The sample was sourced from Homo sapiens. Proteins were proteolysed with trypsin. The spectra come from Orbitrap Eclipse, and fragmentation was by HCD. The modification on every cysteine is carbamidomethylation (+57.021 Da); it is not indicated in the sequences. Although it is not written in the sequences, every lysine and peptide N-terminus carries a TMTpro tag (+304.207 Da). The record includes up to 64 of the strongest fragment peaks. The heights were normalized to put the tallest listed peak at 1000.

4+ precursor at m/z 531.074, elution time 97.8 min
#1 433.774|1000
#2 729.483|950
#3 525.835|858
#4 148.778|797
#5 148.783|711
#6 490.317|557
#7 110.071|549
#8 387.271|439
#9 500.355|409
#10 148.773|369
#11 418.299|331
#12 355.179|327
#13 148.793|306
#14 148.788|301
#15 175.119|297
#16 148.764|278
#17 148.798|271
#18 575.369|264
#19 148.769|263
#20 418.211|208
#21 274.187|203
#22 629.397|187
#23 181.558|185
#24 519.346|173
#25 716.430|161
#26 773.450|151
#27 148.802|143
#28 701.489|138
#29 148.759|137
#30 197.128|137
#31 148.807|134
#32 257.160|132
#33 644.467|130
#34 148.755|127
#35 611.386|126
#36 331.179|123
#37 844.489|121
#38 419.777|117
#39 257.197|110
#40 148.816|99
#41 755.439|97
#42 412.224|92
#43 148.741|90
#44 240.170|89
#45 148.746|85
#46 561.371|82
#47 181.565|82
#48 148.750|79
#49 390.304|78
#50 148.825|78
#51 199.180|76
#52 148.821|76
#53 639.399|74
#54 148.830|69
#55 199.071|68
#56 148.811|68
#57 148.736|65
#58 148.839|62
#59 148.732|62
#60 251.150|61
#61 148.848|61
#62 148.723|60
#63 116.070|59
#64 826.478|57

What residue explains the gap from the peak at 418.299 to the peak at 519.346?
gap=101.047; residue=threonine (T); residue mass=101.048

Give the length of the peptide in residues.
It has 17 residues.

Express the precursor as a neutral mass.
First m/z − 1.00728, then × 4: 2120.267 Da.

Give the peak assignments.
y1 175.12, y2 274.19, y3 387.27, y4 500.36, y5 629.40, y6 716.43, y7 773.45, y8 844.49, b1 418.30, b2 519.35, b4 729.48, b5^2+ 433.77, b6^2+ 490.32, b7^2+ 525.84, b8^2+ 575.37, b9^2+ 639.40, y2-NH3 257.16, y5-H2O 611.39, y7-H2O 755.44, y8-H2O 826.48, a1 390.30, a4 701.49, int LH 251.15, Imm-H 110.07

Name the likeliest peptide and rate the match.
LTPLHLAVQAGSEIIVR, probability 0.99

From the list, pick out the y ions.
y1, y2, y3, y4, y5, y6, y7 and y8.